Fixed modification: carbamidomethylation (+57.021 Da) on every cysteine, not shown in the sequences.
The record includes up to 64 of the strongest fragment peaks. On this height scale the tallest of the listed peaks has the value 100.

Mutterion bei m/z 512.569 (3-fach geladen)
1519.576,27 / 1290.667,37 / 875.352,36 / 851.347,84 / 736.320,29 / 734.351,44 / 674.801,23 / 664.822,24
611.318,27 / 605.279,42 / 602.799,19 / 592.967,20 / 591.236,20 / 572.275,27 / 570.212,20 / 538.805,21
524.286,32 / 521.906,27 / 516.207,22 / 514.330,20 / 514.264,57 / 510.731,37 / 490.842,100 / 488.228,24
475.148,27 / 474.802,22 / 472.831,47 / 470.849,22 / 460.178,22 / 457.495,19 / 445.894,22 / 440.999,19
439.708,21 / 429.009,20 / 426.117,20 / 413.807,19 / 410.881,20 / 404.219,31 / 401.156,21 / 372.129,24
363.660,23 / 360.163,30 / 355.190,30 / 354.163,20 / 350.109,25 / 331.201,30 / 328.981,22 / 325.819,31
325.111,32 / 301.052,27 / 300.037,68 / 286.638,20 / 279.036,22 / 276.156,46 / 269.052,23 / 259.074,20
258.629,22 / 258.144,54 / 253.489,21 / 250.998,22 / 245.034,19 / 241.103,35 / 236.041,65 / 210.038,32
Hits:
  KEEQGIDMDVDEK (firm, 99%)
Molecular formula: C62H102N16O27S | Calculated mass: 1534.6821 Da | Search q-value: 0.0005 | Protein match: UPF0642 protein YBL028C (YBL028C, P38202) | Protein positions: 52-64 | Species: Saccharomyces cerevisiae | Residues whose order the peaks leave open: K1-E2, E3-G5, D9-D11, E12-K13
Annotated peaks: 258.144 [b2], 276.156 [y2], 286.638 [b5^2], 572.275 [b5], 605.279 [y5], 736.320 [y6], 851.347 [y7]

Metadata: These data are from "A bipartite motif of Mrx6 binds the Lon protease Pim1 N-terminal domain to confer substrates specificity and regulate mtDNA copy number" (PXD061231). Sample species: Saccharomyces cerevisiae. Experimental condition: material: mitochondria. Protease used: trypsin. Measured on impact II. Fragment peaks have been charge-reduced to 1+ wherever their charge could be determined.